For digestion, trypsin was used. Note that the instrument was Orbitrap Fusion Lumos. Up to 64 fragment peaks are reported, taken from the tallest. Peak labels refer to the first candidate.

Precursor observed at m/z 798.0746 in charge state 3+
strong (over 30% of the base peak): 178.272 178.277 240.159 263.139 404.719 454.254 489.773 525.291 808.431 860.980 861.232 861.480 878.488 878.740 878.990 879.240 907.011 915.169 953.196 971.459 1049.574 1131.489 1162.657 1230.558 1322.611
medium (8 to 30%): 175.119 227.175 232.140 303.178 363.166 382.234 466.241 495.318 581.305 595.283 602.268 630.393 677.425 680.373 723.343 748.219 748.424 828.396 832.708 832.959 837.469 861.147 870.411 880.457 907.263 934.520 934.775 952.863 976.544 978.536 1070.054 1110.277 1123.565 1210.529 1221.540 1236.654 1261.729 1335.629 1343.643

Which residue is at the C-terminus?
Arginine, symbol R.

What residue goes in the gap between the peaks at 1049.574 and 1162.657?
Peak-to-peak difference 113.083; matches leucine or isoleucine (L/I), residue mass 113.084.

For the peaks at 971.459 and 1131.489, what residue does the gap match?
Difference 160.030, in line with cysteine (C) with carbamidomethylation (residue mass 160.031).

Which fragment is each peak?
ion	m/z
y1 +R	175.119
y2 +G	232.140
y3 +A	303.178
y4 +Y	466.241
y5 +E	595.283
y6 +Q	723.343
y7 +F	870.411
y8 +T	971.459
y9 +C[Carbamidomethyl]	1131.489
y10 +V	1230.558
y11 +I	1343.643
b7	808.431
b7 2+	404.719
b8 2+ +V	454.254
b9 +A	978.536
b9 2+	489.773
b10 +A	1049.574
b10 2+	525.291
b11 +I	1162.657
b12 +V	1261.729

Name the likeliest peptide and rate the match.
[Acetyl]-ARPLEQAVAAIVC[Carbamidomethyl]TFQEYAGR
Posterior probability: 98%